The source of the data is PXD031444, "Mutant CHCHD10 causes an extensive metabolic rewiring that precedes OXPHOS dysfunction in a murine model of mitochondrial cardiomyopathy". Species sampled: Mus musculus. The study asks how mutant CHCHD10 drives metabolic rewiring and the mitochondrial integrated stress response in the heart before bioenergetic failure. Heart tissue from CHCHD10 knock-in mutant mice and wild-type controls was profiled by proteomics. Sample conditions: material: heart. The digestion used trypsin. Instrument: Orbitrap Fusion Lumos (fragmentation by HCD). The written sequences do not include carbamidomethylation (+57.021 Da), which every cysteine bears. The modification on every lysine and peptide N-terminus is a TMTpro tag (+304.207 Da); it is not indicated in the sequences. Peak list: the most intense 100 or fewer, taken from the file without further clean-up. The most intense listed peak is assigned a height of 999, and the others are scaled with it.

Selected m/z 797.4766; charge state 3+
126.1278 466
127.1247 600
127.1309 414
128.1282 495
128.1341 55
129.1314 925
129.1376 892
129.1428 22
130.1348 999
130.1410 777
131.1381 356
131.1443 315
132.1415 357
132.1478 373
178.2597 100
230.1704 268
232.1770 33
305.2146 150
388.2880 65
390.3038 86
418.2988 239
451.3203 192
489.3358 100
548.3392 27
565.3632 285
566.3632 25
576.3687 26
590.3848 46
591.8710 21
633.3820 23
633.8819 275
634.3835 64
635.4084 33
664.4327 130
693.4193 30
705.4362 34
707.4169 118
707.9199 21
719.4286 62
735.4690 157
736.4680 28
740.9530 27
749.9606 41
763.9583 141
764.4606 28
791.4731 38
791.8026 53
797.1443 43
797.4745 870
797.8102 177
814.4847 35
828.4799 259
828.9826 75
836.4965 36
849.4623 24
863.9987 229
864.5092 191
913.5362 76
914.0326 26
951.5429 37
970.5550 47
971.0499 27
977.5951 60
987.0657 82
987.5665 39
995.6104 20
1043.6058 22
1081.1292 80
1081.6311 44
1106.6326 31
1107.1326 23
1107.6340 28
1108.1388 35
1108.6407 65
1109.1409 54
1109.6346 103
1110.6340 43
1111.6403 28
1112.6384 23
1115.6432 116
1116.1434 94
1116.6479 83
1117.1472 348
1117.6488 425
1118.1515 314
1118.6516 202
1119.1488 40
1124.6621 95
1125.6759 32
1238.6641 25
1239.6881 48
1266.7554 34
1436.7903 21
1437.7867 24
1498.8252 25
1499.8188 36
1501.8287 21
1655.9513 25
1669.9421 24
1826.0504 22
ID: IATEKDFLEAVNK
Confidence: confident, 99%
Calculated monoisotopic mass: 2389.4038 Da
Error: +1.7 ppm
Protein: 26S proteasome regulatory subunit 7 (Psmc2, P46471)
Location: 403-415
Precursor neutral mass: 2389.408 Da
Fragment assignments: reporter ion (126.1278), reporter ion (127.1247), reporter ion (127.1309), reporter ion (128.1282), reporter ion (128.1341), reporter ion (129.1314), reporter ion (129.1376), reporter ion (129.1428), reporter ion (130.1348), reporter ion (130.1410), reporter ion (131.1381), reporter ion (131.1443), reporter ion (132.1415), reporter ion (132.1478), whole tag (305.2146), a1 (390.3038), b1 (418.2988), y1 (451.3203), b2 (489.3358), y2-17 (548.3392), y2 (565.3632), y2+i (566.3632), b5^2 (576.3687), b3 (590.3848), b6^2 (633.8819), b6^2+i (634.3835), y3 (664.4327), b7^2 (707.4169), b7^2+i (707.9199), b4 (719.4286), y4 (735.4690), y4+i (736.4680), b8^2 (763.9583), b8^2+i (764.4606), prec-18^3 (791.4731), prec-18^3+i (791.8026), prec^3 (797.4745), prec^3+i (797.8102), b9^2 (828.4799), b9^2+i (828.9826), y9^2 (836.4965), b10^2 (863.9987), b11^2 (913.5362), b11^2+i (914.0326), y11^2 (951.5429), b12^2 (970.5550), b12^2+i (971.0499), y6 (977.5951), y12^2 (987.0657), y12^2+i (987.5665), y7 (1124.6621), y8 (1239.6881), b6 (1266.7554), b9 (1655.9513), b11 (1826.0504)